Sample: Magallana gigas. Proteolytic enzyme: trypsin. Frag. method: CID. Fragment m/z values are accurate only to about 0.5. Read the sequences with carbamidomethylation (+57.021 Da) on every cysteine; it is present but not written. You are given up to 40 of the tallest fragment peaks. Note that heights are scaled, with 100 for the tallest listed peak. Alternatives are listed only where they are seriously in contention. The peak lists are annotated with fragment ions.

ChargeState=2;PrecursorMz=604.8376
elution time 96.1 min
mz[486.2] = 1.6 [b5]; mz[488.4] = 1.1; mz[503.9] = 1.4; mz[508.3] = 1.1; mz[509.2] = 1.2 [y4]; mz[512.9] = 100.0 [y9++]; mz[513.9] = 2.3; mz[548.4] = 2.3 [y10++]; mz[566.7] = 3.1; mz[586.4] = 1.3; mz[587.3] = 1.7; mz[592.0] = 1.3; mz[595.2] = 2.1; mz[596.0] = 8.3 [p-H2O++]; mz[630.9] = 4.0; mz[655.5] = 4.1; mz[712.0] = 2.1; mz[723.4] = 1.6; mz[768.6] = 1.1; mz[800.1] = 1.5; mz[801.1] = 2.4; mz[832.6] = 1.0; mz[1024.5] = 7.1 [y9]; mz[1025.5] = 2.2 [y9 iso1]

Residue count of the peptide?
Residue count: 11.

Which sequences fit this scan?
IAPGFLTTFNK
ID confidence: 99%

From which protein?
Mitochondrial ornithine transporter 1 (A0A8W8MQB9), residues 278 to 288; it is shared, with other genes numbering 1.

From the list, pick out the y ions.
y4, y9 and y10.

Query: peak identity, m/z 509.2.
m/z 509.2 is identified as y4, representing the last 4 residues (TFNK), charge 1+.

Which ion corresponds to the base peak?
m/z 512.9 is labelled y9++, which refers to the last 9 residues (PGFLTTFNK), charge 2+.